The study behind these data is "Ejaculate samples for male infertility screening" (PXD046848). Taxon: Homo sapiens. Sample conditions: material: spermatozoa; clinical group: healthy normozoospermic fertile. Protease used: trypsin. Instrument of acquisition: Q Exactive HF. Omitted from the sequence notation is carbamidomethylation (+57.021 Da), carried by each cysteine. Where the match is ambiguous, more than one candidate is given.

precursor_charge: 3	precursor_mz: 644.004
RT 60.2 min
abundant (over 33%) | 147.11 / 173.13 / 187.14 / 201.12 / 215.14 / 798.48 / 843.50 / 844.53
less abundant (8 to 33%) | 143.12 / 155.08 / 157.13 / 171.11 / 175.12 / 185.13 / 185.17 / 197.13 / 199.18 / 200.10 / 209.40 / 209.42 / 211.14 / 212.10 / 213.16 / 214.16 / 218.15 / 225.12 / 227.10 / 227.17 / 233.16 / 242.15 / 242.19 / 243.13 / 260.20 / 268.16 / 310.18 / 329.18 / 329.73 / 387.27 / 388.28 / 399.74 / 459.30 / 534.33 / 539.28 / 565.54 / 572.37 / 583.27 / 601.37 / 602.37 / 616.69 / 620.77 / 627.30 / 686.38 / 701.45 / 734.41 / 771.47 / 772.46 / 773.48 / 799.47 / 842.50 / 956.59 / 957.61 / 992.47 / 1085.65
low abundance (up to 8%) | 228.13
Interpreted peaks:
147.11	y1 +K
260.20	y2 +L
459.30	y5 +GAA
572.37	y6 +L
798.48	y8 +PE
399.74	y8++
215.14	b2 +TL
242.19	y2-H2O
197.13	b2-H2O
268.16	b3-H2O
187.14	a2
200.10	internal GAA
242.15	internal LGA
539.28	internal PELGAA
Peptide: TLATGYQYSFPELGAALK
Match probability: 0.90
PTMs: none
Share of listed intensity explained: 29%
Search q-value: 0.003
Protein's organism: Homo sapiens
Precursor neutral mass: 1928.990 Da